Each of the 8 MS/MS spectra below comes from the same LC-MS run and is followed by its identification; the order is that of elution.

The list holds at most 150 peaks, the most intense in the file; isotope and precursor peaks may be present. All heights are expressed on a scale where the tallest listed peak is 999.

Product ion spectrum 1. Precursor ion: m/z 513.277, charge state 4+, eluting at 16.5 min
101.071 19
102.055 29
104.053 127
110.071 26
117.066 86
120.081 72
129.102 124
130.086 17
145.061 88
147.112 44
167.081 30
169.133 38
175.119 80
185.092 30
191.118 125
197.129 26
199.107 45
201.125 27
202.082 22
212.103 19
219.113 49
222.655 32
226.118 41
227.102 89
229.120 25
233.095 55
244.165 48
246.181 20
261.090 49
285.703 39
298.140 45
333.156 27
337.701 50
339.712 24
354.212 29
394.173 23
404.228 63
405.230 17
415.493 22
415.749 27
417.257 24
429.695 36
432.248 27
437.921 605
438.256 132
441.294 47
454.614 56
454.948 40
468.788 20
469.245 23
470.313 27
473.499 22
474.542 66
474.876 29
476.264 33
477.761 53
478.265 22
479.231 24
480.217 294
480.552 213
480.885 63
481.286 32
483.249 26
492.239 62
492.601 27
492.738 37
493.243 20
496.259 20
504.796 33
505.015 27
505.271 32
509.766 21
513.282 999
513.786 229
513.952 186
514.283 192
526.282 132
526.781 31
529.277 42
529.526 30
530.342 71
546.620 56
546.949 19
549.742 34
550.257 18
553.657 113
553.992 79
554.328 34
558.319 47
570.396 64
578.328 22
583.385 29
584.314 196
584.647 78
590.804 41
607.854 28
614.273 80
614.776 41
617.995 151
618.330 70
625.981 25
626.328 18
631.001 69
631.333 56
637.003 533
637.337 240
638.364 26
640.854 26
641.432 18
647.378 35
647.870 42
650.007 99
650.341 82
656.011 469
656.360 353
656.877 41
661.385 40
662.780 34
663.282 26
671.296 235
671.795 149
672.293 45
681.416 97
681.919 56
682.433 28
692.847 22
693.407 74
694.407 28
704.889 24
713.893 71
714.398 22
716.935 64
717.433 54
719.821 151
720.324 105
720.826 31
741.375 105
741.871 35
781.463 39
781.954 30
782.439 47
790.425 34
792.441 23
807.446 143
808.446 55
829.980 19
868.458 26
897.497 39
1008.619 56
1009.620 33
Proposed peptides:
1) EMMPEAPQKPQAAAPVKVK	very likely, 90%
Assigned peaks:
mz,ion
147.112,y1
246.181,y2
570.396,y5
285.703,y5^2
641.432,y6
1008.619,y10
681.416,y13^2
454.614,y13^3
716.935,y14^2
781.463,y15^2
829.980,y16^2
553.657,y16^3
415.493,y16^4
261.090,b2
129.102,y1-18
130.086,y1-17
102.055,a1
233.095,a2
101.071,imm. Q
104.053,imm. M
454.948,y13^3 M+1
553.992,y16^3 M+1
554.328,y16^3 M+2
681.919,y13^2 M+1
717.433,y14^2 M+1
1009.620,y10 M+1

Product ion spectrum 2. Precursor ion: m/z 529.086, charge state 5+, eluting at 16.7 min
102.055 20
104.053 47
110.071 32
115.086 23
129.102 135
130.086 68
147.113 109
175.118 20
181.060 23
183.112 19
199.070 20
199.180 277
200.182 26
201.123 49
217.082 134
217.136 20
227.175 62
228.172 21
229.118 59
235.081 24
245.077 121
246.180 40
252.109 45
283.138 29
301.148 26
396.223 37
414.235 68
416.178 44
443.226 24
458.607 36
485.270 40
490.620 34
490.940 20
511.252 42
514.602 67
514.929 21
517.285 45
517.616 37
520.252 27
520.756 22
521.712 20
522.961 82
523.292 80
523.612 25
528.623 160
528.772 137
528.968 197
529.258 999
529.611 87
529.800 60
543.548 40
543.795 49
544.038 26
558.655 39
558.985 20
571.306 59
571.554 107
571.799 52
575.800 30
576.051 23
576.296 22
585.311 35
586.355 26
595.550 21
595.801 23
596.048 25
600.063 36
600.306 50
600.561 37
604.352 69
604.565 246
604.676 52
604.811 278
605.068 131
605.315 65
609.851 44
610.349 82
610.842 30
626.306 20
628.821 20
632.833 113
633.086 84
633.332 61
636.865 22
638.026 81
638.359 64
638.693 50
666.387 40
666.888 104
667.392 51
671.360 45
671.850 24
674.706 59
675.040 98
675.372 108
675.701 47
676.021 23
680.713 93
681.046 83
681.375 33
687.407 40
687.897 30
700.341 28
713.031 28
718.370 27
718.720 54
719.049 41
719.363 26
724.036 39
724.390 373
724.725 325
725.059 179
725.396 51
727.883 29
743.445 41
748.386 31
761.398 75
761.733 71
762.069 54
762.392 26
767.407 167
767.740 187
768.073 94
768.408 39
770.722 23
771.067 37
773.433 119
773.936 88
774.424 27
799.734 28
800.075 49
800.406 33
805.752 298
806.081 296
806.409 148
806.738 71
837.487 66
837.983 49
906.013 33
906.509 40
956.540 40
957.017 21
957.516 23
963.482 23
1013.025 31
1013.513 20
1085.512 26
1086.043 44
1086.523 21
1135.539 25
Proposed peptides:
1) ILDEMQTHKGDTTLKTRENLAVK	near certain, 99%
Assigned peaks:
mz,ion
147.113,y1
246.180,y2
586.355,y10^2
687.407,y12^2
458.607,y12^3
773.433,y14^2
837.487,y15^2
558.655,y15^3
906.013,y16^2
604.352,y16^3
956.540,y17^2
638.026,y17^3
680.713,y18^3
724.390,y19^3
767.407,y20^3
805.752,y21^3
227.175,b2
129.102,y1-18
130.086,y1-17
228.172,y2-18
1135.539,b10-18
199.180,a2
102.055,imm. E
104.053,imm. M
110.071,imm. H
200.182,a2 M+1
558.985,y15^3 M+1
638.359,y17^3 M+1
638.693,y17^3 M+2
681.046,y18^3 M+1
681.375,y18^3 M+2
724.725,y19^3 M+1
725.059,y19^3 M+2
725.396,y19^3 M+3
767.740,y20^3 M+1
768.073,y20^3 M+2
768.408,y20^3 M+3
773.936,y14^2 M+1
806.081,y21^3 M+1
806.409,y21^3 M+2
806.738,y21^3 M+3
837.983,y15^2 M+1
906.509,y16^2 M+1

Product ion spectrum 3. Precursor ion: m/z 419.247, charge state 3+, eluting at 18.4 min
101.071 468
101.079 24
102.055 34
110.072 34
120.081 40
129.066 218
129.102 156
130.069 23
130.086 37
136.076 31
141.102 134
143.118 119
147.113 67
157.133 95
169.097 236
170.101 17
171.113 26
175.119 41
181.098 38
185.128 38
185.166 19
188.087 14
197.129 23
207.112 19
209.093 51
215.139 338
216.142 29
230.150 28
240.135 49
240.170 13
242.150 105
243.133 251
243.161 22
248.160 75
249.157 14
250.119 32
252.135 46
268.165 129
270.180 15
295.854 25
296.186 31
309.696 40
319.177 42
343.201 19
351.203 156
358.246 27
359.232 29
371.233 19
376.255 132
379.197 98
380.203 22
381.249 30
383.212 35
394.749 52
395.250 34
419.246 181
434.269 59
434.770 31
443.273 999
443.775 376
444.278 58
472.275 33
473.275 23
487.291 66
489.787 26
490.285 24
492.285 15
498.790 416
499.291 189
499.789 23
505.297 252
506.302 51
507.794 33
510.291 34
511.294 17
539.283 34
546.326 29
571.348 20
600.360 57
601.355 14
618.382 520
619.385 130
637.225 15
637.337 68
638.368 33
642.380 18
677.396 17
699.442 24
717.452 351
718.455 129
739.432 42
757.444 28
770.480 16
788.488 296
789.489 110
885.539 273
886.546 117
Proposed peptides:
1) GAIEPAVLEKTK	near certain, 99%
Assigned peaks:
mz,ion
147.113,y1
248.160,y2
376.255,y3
505.297,y4
618.382,y5
309.696,y5^2
717.452,y6
359.232,y6^2
788.488,y7
394.749,y7^2
885.539,y8
443.273,y8^2
507.794,y9^2
129.066,b2
242.150,b3
539.283,b6
129.102,y1-18
130.086,y1-17
230.150,y2-18
358.246,y3-18
487.291,y4-18
601.355,y5-17
699.442,y6-18
770.480,y7-18
434.269,y8-18^2
498.790,y9-18^2
101.071,a2
419.246,precursor^3
141.102,PA-28 internal
143.118,AV-28 internal
157.133,AI-28 internal
169.097,PA internal
171.113,AV internal
185.128,AI internal
215.139,IE-28 internal
243.133,IE internal
268.165,PAV internal
381.249,PAVL internal
472.275,LEKT internal
510.291,PAVLE internal
102.055,imm. E
130.069,b2 M+1
170.101,PA internal M+1
216.142,IE-28 internal M+1
395.250,y7^2 M+1
434.770,y8-18^2 M+1
443.775,y8^2 M+1
444.278,y8^2 M+2
499.291,y9-18^2 M+1
499.789,y9-18^2 M+2
506.302,y4 M+1
511.294,PAVLE internal M+1
619.385,y5 M+1
718.455,y6 M+1
789.489,y7 M+1
886.546,y8 M+1

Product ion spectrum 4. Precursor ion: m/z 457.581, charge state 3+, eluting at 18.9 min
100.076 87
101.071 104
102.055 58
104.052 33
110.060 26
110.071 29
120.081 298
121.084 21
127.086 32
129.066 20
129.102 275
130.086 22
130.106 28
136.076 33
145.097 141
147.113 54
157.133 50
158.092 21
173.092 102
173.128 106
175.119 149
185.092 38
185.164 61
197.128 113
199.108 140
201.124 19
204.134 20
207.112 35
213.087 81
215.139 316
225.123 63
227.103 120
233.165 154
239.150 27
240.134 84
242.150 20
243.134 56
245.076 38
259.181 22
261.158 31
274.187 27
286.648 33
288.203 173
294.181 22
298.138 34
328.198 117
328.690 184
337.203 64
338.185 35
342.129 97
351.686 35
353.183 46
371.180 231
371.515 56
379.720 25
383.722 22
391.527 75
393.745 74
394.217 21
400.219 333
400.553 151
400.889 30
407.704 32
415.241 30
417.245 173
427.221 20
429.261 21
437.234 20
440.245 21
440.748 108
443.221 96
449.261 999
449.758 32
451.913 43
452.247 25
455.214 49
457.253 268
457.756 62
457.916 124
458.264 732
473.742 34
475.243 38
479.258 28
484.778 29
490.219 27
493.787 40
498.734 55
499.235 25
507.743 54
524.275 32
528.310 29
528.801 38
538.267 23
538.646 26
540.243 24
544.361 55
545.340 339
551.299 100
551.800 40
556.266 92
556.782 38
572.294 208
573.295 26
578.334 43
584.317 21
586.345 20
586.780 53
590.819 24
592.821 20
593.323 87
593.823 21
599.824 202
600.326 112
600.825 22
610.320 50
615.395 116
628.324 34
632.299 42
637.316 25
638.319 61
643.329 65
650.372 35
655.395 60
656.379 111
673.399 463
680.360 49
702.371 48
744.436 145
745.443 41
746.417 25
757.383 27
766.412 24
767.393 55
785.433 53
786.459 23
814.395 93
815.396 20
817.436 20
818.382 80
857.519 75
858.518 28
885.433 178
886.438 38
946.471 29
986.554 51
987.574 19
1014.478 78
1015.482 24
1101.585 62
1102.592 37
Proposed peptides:
1) ATPDELEAARIGK	very likely, 90%
Assigned peaks:
mz,ion
147.113,y1
204.134,y2
544.361,y5
615.395,y6
744.436,y7
857.519,y8
429.261,y8^2
986.554,y9
493.787,y9^2
1101.585,y10
551.299,y10^2
599.824,y11^2
400.219,y11^3
173.092,b2
129.102,y1-18
130.086,y1-17
484.778,y9-18^2
590.819,y11-18^2
145.097,a2
242.150,a3
102.055,imm. E
130.106,y1-18 M+1
400.553,y11^3 M+1
400.889,y11^3 M+2
551.800,y10^2 M+1
600.326,y11^2 M+1
600.825,y11^2 M+2
745.443,y7 M+1
858.518,y8 M+1
1102.592,y10 M+1
Further peaks fit a co-eluting peptide: IFPEAGNAPHYR/3 at m/z 457.90, with y1 175.119, b2 261.158, y2 338.185, y3 475.243, y4 572.294, y5 643.329, y7 814.395, y8 885.433, y9 1014.478

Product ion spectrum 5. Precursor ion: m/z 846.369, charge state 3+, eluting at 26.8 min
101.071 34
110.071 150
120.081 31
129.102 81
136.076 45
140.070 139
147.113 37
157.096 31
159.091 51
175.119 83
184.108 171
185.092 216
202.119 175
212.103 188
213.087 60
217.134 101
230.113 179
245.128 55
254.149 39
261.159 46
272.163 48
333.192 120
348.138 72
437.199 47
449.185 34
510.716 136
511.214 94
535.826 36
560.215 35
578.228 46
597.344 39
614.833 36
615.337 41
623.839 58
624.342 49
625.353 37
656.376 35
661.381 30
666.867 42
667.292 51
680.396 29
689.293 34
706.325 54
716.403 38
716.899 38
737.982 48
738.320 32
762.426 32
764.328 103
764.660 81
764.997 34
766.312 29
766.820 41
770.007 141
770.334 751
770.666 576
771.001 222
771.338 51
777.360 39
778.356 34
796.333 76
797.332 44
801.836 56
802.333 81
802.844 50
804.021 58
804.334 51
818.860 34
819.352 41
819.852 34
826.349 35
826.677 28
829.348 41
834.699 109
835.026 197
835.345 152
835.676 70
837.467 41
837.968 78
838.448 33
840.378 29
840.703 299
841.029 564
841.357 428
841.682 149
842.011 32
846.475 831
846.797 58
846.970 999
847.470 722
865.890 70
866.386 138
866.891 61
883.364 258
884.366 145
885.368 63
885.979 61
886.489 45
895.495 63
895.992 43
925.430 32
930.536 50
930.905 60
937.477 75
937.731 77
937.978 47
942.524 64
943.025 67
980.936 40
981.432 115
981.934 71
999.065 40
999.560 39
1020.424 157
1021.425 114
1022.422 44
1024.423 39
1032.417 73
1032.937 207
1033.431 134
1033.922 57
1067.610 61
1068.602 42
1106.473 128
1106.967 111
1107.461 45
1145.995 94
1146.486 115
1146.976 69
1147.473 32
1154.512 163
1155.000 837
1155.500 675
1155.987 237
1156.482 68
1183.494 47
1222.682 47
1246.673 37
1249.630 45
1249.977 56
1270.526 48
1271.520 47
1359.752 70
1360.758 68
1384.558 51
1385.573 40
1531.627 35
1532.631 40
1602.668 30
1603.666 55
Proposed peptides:
1) QTPFCTEKAFNSYHSETEMMR	near certain, 99%
Assigned peaks:
mz,ion
175.119,y1
437.199,y3
667.292,y5
796.333,y6
883.364,y7
1020.424,y8
510.716,y8^2
1183.494,y9
1270.526,y10
1384.558,y11
1531.627,y12
766.312,y12^2
1602.668,y13
801.836,y13^2
865.890,y14^2
980.936,y16^2
1154.512,y19^2
230.113,b2
1145.995,y19-17^2
212.103,b2-18
213.087,b2-17
560.215,b5-17
818.860,b14-18^2
819.352,b14-17^2
101.071,a1
202.119,a2
840.703,precursor-17^3
348.138,PFC internal
449.185,TPFC internal
578.228,PFCTE internal
706.325,PFCTEK internal
110.071,imm. H
120.081,imm. F
136.076,imm. Y
511.214,y8^2 M+1
766.820,y12^2 M+1
797.332,y6 M+1
802.333,y13^2 M+1
819.852,b14-17^2 M+1
866.386,y14^2 M+1
866.891,y14^2 M+2
884.366,y7 M+1
885.368,y7 M+2
1021.425,y8 M+1
1022.422,y8 M+2
1271.520,y10 M+1
1385.573,y11 M+1
1532.631,y12 M+1
1603.666,y13 M+1

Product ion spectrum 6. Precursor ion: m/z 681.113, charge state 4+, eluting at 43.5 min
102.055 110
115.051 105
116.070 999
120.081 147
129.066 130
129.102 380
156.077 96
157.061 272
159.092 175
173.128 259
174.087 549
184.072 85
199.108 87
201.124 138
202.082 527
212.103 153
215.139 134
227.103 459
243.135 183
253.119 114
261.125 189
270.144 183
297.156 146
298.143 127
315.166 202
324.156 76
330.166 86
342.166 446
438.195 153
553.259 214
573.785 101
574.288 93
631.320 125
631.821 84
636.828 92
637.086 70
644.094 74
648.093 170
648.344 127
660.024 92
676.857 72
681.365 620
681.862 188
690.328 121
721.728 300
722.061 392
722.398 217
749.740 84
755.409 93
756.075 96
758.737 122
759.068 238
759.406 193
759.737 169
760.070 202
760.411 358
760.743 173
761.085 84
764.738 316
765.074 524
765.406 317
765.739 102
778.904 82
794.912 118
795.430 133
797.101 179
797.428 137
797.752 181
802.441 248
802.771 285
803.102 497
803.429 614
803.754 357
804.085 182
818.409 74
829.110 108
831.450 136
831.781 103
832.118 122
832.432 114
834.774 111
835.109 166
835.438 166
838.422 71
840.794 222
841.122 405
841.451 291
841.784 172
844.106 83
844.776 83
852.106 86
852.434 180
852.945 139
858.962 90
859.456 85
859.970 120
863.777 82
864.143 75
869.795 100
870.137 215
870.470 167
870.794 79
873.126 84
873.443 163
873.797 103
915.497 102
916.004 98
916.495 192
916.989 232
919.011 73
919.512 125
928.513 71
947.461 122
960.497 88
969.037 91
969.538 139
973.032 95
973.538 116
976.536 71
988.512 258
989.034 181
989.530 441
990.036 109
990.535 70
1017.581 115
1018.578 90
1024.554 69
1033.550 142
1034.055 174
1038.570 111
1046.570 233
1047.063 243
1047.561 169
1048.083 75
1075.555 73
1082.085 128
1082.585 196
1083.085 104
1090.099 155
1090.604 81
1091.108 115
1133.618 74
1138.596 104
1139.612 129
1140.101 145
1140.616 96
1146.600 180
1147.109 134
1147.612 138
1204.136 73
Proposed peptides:
1) NSLESVFLKSLLEWKEKHPNPEP	near certain, 99%
Assigned peaks:
mz,ion
116.070,y1
342.166,y3
553.259,y5
690.328,y6
818.409,y7
947.461,y8
1075.555,y9
631.320,y10^2
852.434,y14^2
916.495,y15^2
973.032,y16^2
1046.570,y17^2
1139.612,y19^2
1204.136,y20^2
803.102,y20^3
840.794,y21^3
869.795,y22^3
202.082,b2
315.166,b3
1133.618,b19^2
756.075,b19^3
227.103,y2-18
324.156,y3-18
438.195,y4-18
184.072,b2-18
297.156,b3-18
298.143,b3-17
873.443,b8-17
174.087,a2
676.857,precursor-17^4
330.166,SLE internal
102.055,imm. E
120.081,imm. F
159.092,imm. W
631.821,y10^2 M+1
803.429,y20^3 M+1
841.122,y21^3 M+1
841.451,y21^3 M+2
841.784,y21^3 M+3
870.137,y22^3 M+1
870.470,y22^3 M+2
916.989,y15^2 M+1
973.538,y16^2 M+1
1047.063,y17^2 M+1
1047.561,y17^2 M+2

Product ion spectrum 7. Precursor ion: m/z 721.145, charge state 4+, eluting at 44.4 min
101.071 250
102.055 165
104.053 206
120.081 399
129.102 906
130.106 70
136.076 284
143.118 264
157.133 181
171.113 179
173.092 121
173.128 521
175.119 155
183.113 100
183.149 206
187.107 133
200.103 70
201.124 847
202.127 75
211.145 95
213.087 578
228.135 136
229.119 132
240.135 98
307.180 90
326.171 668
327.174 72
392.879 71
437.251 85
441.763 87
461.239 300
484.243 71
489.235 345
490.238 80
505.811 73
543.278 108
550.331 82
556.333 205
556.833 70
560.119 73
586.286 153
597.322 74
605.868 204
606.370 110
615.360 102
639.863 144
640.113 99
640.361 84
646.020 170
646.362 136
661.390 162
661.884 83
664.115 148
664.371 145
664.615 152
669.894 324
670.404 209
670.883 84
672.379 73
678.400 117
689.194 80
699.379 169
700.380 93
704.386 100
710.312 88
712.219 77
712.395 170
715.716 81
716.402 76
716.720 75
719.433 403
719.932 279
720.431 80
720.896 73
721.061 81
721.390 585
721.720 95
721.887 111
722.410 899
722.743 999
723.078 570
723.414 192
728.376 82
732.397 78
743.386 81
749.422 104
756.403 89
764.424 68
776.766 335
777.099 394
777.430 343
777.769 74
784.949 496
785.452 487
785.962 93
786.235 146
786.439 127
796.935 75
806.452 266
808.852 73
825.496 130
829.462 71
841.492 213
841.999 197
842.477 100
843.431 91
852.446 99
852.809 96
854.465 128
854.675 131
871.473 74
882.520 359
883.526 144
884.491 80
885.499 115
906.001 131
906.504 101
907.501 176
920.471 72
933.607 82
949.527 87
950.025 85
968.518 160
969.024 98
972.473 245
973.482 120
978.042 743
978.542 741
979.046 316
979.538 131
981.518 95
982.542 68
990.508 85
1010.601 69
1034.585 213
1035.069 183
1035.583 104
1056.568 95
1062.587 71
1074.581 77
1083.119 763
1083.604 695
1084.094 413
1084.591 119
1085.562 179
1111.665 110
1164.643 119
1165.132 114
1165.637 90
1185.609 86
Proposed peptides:
1) DIPDIYPIGSEIMVQVTKGPIGTKGPR	near certain, 99%
Assigned peaks:
mz,ion
175.119,y1
615.360,y6
825.496,y8
882.520,y9
441.763,y9^2
1010.601,y10
505.811,y10^2
1111.665,y11
556.333,y11^2
605.868,y12^2
669.894,y13^2
719.433,y14^2
784.949,y15^2
841.492,y16^2
949.527,y18^2
978.042,y19^2
1034.585,y20^2
1083.119,y21^2
1164.643,y22^2
776.766,y22^3
852.809,y24^3
664.115,y25^4
229.119,b2
326.171,b3
661.390,y13-17^2
201.124,a2
484.243,PIGSE internal
489.235,PDIY internal
586.286,PDIYP internal
597.322,PIGSEI internal
101.071,imm. Q
102.055,imm. E
104.053,imm. M
136.076,imm. Y
202.127,a2 M+1
327.174,b3 M+1
490.238,PDIY internal M+1
556.833,y11^2 M+1
606.370,y12^2 M+1
664.371,y25^4 M+1
719.932,y14^2 M+1
720.431,y14^2 M+2
777.099,y22^3 M+1
777.430,y22^3 M+2
777.769,y22^3 M+3
785.452,y15^2 M+1
841.999,y16^2 M+1
883.526,y9 M+1
950.025,y18^2 M+1
Further peaks fit a co-eluting peptide: AIDTLKLEGDEATGAQIVYR/3 at m/z 721.72, with y3 437.251, y5 678.400, y7 806.452, y8 907.501, y9 978.542, b11 1185.609

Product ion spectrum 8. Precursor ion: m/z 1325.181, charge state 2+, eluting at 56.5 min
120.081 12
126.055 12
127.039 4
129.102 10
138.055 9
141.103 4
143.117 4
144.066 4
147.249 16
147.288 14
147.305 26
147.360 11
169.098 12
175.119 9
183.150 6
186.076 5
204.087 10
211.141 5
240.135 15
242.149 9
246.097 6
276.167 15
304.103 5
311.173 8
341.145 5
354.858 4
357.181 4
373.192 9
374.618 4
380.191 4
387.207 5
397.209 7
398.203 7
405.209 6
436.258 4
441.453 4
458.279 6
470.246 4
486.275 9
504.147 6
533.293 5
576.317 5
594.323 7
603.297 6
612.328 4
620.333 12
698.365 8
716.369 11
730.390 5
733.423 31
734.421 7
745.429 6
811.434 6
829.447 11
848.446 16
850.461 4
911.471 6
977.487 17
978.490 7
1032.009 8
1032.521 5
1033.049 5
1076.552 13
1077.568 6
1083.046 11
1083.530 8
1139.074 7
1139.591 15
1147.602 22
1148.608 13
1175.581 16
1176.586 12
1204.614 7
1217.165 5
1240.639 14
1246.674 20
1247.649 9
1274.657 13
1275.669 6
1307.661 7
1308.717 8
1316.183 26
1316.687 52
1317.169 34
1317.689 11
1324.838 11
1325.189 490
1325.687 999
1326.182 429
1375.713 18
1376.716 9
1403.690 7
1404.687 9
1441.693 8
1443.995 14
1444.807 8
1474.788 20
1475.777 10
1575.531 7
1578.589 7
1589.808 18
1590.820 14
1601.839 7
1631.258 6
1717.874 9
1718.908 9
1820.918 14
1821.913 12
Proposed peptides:
1) VAAMLTELCKDVEVAVEDISKETR	near certain, 99%
Assigned peaks:
mz,ion
175.119,y1
276.167,y2
405.209,y3
620.333,y5
733.423,y6
848.446,y7
977.487,y8
1076.552,y9
1147.602,y10
1246.674,y11
1375.713,y12
1474.788,y13
1589.808,y14
1717.874,y15
1820.918,y16
1032.009,y18^2
1139.074,y20^2
1204.614,y21^2
242.149,b3
373.192,b4
486.275,b5
716.369,b7
829.447,b8
1175.581,b11
1274.657,b12
1403.690,b13
850.461,y15-18^2
698.365,b7-18
811.434,b8-18
143.117,a2
458.279,a5
1316.183,precursor-18^2
1316.687,precursor-17^2
387.207,AAML internal
734.421,y6 M+1
978.490,y8 M+1
1148.608,y10 M+1
1176.586,b11 M+1
1275.669,b12 M+1
1376.716,y12 M+1
1404.687,b13 M+1
1590.820,y14 M+1
1821.913,y16 M+1

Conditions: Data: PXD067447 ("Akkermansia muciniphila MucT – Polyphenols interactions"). Taxon: Akkermansia muciniphila ATCC BAA-835. Proteolytic enzyme: trypsin. The peptide ions were fragmented by HCD; the mass spectrometer was Orbitrap Exploris 480.